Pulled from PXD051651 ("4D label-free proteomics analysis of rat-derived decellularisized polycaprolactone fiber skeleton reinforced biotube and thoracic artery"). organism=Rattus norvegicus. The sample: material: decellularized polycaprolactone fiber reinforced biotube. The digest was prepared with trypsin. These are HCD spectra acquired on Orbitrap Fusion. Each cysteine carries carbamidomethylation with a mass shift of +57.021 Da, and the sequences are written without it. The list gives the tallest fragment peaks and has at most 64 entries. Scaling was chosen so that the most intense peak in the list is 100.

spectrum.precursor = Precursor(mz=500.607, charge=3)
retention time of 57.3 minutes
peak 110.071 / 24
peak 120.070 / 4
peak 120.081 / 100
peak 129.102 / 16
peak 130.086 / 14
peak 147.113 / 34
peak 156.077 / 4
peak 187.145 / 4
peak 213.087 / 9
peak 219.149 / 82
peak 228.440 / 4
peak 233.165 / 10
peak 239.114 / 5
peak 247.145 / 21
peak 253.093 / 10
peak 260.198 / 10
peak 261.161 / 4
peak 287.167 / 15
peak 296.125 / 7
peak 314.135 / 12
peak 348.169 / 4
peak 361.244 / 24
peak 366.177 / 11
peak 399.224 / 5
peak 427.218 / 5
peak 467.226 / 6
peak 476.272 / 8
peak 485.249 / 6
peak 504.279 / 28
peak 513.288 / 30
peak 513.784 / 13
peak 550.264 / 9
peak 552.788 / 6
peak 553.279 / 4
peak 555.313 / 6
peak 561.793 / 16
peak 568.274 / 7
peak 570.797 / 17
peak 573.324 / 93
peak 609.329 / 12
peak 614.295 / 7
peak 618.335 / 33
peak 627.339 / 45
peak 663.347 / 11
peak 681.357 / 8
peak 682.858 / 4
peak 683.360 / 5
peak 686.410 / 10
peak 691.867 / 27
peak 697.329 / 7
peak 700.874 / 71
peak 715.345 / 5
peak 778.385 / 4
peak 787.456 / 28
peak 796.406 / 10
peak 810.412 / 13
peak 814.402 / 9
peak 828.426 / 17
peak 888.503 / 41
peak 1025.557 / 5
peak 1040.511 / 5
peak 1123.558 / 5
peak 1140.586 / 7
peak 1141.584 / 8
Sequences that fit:
1) VFLDHTTIPDTLK, almost certain, 99%
Modified residues: none
Formula: C69H110N16O21
Monoisotopic mass: 1498.8031 Da
Explained intensity: 84%
Bond coverage: 12 of 12
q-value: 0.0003
From protein: Integrin beta (Itgb2, A0A9K3Y824)
Residues: 367-379
Neutral mass: 1498.799 Da
Residues the ladder does not order: none
Identified fragments: imm. H at 110.07; imm. F at 120.08; y1-H2O at 129.10; y1-NH3 at 130.09; y1 at 147.11; PD internal at 213.09; a2 at 219.15; FL-CO internal at 233.17; HT internal at 239.11; b2 at 247.15; DH internal at 253.09; y2 at 260.20; FL internal at 261.16; y5++ at 287.17; PDT-H2O internal at 296.13; PDT internal at 314.14; y3 at 361.24; LDH internal at 366.18; TIPD internal at 427.22; LDHT internal at 467.23; y4 at 476.27; y9-H2O++ at 504.28; y9++ at 513.29; y5-H2O at 555.31; y10-H2O++ at 561.79; y10++ at 570.80; y5 at 573.32; y11-H2O++ at 618.34; y11++ at 627.34; y6 at 686.41; y12-H2O++ at 691.87; y12++ at 700.87; y7 at 787.46; b7-H2O at 796.41; b7 at 814.40; y8 at 888.50; y9 at 1025.56; y10-NH3 at 1123.56; y10 at 1140.59; y10 13C at 1141.58